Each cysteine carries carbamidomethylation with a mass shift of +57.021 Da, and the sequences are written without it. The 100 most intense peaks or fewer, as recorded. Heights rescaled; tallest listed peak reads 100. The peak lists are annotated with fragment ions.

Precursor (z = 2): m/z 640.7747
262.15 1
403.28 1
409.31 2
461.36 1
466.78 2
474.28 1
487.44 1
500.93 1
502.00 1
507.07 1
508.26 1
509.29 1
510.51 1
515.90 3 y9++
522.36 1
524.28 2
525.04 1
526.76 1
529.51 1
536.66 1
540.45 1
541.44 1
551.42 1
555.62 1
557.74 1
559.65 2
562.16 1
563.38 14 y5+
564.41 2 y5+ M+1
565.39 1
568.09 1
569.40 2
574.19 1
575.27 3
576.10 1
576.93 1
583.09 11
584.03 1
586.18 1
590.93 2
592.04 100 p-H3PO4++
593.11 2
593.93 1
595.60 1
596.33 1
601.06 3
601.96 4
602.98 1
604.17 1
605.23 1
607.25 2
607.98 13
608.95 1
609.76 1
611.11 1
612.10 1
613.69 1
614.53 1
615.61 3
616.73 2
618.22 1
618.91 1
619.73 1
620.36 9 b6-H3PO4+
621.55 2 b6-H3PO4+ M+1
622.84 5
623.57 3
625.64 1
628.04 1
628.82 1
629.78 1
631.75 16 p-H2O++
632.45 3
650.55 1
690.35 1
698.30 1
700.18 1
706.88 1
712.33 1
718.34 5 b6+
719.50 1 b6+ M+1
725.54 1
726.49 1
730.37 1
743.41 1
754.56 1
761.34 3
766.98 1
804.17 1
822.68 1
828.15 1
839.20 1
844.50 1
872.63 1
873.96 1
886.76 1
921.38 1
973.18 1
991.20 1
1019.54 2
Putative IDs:
- YSGSRS[+79.9663]PGFSR [90%]
- YSGS[+79.9663]RSPGFSR [10%]
PTMs: phosphorylation on S6
Molecular formula: C51H78N17O20P
Mass error: +0.1 ppm
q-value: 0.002
Protein match: Serine/threonine-protein kinase DCLK2 (Dclk2, Q6PGN3)
Location: 302-312
Protein's organism: Mus musculus
Precursor neutral mass: 1279.535 Da

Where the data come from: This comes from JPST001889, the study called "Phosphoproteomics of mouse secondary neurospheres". The biological material was derived from Mus musculus. Proteins extracted from secondary neurospheres, digested, phosphopeptides enriched by HAMMOC (hydroxy acid-modified metal oxide chromatography), label-free nanoLC-MS/MS on LTQ Orbitrap, Mascot search, phosphopeptide peak areas clustered. The sample: material: secondary neurospheres (neural stem cells). Protein digestion was performed with trypsin. These spectra were measured on LTQ Orbitrap. Fragment masses are of low resolution, good to about 0.5 m/z.